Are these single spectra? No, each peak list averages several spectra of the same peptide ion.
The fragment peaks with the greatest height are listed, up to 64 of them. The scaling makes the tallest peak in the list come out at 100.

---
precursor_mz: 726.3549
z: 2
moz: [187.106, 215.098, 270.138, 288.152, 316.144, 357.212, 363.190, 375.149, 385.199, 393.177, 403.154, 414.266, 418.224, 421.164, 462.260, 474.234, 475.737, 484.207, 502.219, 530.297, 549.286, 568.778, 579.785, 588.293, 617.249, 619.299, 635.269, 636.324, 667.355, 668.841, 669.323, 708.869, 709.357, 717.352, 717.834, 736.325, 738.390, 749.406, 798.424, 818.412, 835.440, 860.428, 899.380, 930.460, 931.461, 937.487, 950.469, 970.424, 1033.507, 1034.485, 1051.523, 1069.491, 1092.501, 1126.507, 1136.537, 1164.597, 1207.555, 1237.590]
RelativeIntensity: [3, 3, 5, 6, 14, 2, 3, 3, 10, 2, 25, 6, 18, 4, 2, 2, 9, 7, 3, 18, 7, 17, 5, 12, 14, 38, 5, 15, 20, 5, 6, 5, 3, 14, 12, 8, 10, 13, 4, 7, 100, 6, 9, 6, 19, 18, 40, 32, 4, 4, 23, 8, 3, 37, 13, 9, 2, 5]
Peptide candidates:
1) DVTWDPAHGLNAR (prob. 99%)
Formula: C63H94N20O20
Order not fixed by the main ion series: G9-L10, N11-R13
Fragment ions:
187.11: a2+
215.10: b2+
288.15: a3+
316.14: b3+
403.15: int TWD
418.22: y8++
474.23: a4+
475.74: y9++
484.21: b4-H2O+
502.22: b4+
530.30: y5+
568.78: y10++
617.25: b5+
619.30: y11++
667.36: y6+
668.84: y12++
717.83: precursor-NH3++
738.39: y7+
818.41: y8-NH3+
835.44: y8+
950.47: y9+
1092.50: b10+
1136.54: y10+
1237.59: y11+

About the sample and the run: The material is from Zea mays. Tandem mass spectra were obtained by CID.